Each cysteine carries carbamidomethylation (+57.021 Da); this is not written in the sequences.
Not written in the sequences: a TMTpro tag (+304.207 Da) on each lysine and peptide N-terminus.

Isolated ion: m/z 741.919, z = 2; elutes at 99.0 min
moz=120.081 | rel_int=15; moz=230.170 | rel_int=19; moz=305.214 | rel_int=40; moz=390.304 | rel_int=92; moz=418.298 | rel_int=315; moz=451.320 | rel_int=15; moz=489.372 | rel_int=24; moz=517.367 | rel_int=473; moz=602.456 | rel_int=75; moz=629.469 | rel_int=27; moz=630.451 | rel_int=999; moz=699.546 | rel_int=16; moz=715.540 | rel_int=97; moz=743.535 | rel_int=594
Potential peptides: unassigned

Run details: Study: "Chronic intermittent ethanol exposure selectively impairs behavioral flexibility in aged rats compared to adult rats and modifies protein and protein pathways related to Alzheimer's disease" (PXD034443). The biological source of the sample is Rattus norvegicus. Recorded for this sample: material: hippocampus; time: young adult (8 weeks old at start); tmt mix: ethanol gavage and water gavage rats; fraction: 12. Protease: trypsin. The instrument used was Q Exactive HF.